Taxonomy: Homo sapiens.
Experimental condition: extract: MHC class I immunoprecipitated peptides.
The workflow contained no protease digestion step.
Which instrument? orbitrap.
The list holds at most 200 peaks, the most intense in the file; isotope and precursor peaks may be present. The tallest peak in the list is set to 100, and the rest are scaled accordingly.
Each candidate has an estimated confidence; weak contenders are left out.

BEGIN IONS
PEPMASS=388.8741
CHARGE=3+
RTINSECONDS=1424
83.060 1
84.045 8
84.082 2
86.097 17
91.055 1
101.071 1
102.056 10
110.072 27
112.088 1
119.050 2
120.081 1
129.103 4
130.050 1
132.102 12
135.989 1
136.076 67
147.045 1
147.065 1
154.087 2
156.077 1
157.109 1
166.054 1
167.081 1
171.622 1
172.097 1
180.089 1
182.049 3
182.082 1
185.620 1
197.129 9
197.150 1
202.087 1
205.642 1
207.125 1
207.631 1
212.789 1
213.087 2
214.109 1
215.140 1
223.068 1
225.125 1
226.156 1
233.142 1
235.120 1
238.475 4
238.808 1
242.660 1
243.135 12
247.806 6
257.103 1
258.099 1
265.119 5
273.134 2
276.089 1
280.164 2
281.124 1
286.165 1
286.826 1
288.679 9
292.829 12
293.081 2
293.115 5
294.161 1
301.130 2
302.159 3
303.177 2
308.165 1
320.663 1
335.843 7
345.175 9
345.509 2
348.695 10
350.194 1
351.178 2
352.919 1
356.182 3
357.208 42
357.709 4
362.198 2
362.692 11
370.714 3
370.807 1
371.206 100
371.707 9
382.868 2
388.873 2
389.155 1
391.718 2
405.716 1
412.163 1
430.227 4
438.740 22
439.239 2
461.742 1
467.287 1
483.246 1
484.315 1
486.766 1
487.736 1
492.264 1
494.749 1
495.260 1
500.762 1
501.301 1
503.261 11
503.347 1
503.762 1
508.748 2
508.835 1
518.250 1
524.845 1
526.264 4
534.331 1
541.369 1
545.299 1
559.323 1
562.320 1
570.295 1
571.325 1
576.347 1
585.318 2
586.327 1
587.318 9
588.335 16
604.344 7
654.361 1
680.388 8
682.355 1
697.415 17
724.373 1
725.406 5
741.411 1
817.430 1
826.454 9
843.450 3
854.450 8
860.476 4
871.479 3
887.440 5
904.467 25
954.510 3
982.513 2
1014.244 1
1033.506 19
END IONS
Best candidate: RRGPHHYEL
ID confidence: 99%
Competing matches: none close
Modified residues: none | Molecular formula: C51H77N19O13 | Theoretical neutral mass: 1163.5948 Da | Bond coverage: 7 of 8 | Protein match: BTB/POZ domain-containing protein KCTD11 (KCTD11, Q693B1) | Protein positions: 106-114 | Protein's organism: Homo sapiens | Observed mass: 1163.600 Da
Marked peaks:
132.102	y1
157.109	b2^2+
185.620	b3^2+
467.287	b4
604.344	b5
371.206	b6^2+
904.467	b7
1033.506	b8
243.135	y2-18
587.318	b5-17
294.161	b5-17^2+
724.373	b6-17
362.198	b6-18^2+
362.692	b6-17^2+
887.440	b7-17
508.748	b8-17^2+
576.347	a5
382.868	precursor-18^3+
388.873	precursor^3+
207.125	int. PH-28
235.120	int. PH
265.119	int. YE-28
273.134	int. HY-28
293.115	int. YE
301.130	int. HY
84.045	imm E-18
86.097	imm L/I
102.056	imm E
110.072	imm H
112.088	imm R-17
136.076	imm Y
371.707	b6^2+ M+1